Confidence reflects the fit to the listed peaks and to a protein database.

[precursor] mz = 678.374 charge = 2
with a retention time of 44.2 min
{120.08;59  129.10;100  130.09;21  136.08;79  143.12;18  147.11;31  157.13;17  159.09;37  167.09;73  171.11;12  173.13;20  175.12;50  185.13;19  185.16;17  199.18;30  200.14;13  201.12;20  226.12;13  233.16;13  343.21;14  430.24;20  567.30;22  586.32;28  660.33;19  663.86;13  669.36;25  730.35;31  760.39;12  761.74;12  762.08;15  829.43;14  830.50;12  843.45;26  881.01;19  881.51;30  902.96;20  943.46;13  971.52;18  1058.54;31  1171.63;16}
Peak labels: [(175.12, "y1 +R"), (343.21, "y3 +PA"), (430.24, "y4 +S"), (567.30, "y5 +H"), (730.35, "y6 +Y"), (843.45, "y7 +L"), (971.52, "y8 +Q"), (1058.54, "y9 +S"), (1171.63, "y10 +L"), (586.32, "y10++"), (185.13, "b2 +AL"), (157.13, "a2"), (669.36, "prec-H2O++"), (136.08, "imm Y")]
Match: ALLSQLYHSPAR
Assignment confidence: 0.99
Mods: none; Molecular formula: C61H98N18O17; Intensity explained: 38%; From protein: ELAV-like protein 1 (ELAVL1, Q15717); Observed mass: 1354.733 Da; Order not fixed by the main ion series: A1-L2, P10-A11

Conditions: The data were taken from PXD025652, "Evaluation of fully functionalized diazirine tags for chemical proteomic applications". Sample organism: Homo sapiens. Proteolysis was carried out with trypsin. Recorded with HCD fragmentation (instrument: Orbitrap Fusion Lumos).